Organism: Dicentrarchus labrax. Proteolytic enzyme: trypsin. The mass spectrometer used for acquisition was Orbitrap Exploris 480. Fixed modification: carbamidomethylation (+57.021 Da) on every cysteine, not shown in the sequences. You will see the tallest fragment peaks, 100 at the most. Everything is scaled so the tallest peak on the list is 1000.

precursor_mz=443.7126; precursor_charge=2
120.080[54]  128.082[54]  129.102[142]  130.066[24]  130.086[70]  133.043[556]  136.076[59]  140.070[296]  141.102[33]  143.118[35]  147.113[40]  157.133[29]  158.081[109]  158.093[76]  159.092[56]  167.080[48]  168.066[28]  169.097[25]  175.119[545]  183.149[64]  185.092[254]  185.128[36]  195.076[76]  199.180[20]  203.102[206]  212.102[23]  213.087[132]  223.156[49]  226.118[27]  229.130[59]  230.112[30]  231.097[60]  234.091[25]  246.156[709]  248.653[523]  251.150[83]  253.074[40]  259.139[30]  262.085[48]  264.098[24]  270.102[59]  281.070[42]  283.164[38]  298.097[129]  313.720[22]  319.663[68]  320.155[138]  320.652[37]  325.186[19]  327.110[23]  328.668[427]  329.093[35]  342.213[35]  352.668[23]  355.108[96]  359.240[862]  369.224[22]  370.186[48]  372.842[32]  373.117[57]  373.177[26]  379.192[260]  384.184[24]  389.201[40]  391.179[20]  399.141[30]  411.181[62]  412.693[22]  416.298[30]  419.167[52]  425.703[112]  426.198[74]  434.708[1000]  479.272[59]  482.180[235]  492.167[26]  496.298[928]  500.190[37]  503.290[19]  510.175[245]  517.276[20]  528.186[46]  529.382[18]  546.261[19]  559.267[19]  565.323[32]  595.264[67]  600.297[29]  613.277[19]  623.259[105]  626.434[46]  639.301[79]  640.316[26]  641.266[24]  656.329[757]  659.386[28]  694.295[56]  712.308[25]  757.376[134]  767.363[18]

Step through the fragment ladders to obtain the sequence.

With a charge of 2+, the precursor at m/z 443.7126 amounts to 885.411 Da as a neutral molecule.

y-ion ladder, read starting at the C-terminus, from H2O plus a proton (19.018):
y1 175.119: +156.101 = R
y2 246.156: +71.037 = A
y3 359.240: +113.084 = L/I
y4 496.298: +137.058 = H
y5 656.329: +160.031 = C(+57.02)
y6 757.376: +101.047 = T
End of the y ladder to MH+: 129.04 = E

The b-ion series, read from the N-terminus, with a start of 1.007 (one proton):
b2 231.097: +230.090 = a mass that would fit E + T, or M + V
b4 528.186: +297.089 = a mass that would fit C(+57.02) + H
b5 641.266: +113.080 = L/I
b6 712.308: +71.042 = A
The last b ion falls 156.10 short of MH+ minus water, which corresponds to R

Match = ETCHLAR, mass (calc.) = 885.413 Da. The mass differences alone cannot distinguish L from I.

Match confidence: 0.99
Peak identities: 133.043: imm(C(cam)), 157.133: internal-LA-CO, 158.093: y1-NH3, 175.119: y1, 185.128: internal-LA, 203.102: a2, 213.087: b2-H2O, 223.156: internal-HL-CO, 229.130: y2-NH3, 231.097: b2, 234.091: internal-TC-CO, 246.156: y2, 248.653: y4^2+, 251.150: internal-HL, 262.085: internal-TC, 270.102: internal-CH-CO, 298.097: internal-CH, 320.155: y5-NH3^2+, 328.668: y5^2+, 342.213: y3-NH3, 359.240: y3, 370.186: y6-H2O^2+, 373.117: b3-H2O, 379.192: y6^2+, 399.141: internal-TCH, 411.181: internal-CHL, 434.708: prec-H2O^2+, 479.272: y4-NH3, 496.298: y4, 500.190: a4, 510.175: b4-H2O, 528.186: b4, 613.277: a5, 623.259: b5-H2O, 639.301: y5-NH3, 641.266: b5, 656.329: y5, 694.295: b6-H2O, 712.308: b6, 757.376: y6